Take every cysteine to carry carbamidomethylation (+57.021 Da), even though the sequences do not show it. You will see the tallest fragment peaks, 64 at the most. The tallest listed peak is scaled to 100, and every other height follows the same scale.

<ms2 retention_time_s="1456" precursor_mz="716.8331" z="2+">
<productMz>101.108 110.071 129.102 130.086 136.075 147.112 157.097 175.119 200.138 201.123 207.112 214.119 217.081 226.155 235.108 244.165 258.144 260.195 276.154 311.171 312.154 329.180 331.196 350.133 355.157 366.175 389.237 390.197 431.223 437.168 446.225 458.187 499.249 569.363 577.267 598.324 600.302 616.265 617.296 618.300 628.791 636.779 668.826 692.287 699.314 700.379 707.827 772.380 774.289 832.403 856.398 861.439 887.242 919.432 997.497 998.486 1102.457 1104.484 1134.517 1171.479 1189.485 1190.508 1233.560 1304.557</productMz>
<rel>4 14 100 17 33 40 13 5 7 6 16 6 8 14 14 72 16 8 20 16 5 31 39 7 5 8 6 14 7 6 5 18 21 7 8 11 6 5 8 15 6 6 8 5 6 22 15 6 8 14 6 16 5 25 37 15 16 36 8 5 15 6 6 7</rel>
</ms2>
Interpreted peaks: y(1) +K = 147.112, y(2) +P = 244.165, y(3) +S = 331.196, y(4) +N[Deamidated] = 446.225, y(5) +M = 577.267, y(6) +D = 692.287, y(10) = 1104.484, y(12) +AE = 1304.557, b(2) +KA = 200.138, b(3) +E = 329.180, b(8) = 856.398, b(10) +MN[Deamidated] = 1102.457, b(11) +S = 1189.485, y(1)-H2O = 129.102, y(1)-NH3 = 130.086, y(2)-H2O = 226.155, b(3)-H2O = 311.171, b(3)-NH3 = 312.154, b(11)-H2O = 1171.479, a(1) = 101.108, parent-H2O^2+ = 707.827
Candidate: KAEPSEVDMN[Deamidated]SPK, almost certain, 99%
Mass error: -2.5 ppm; Backbone bonds with an ion: 9 of 12; Protein: Nucleolar RNA helicase 2 (DDX21, Q9NR30); Position in protein: 61-73; Protein's organism: Homo sapiens; Measured neutral mass: 1431.652 Da

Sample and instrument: Species of origin: Homo sapiens. Sample details: strain: K562; treatment: none (nuclear proteome); extract: nuclear extract, FASP digest; method: label-free, SAX fractionation; fraction: SAX pH 8. The peptides result from digestion with trypsin. Peptides were fragmented with HCD.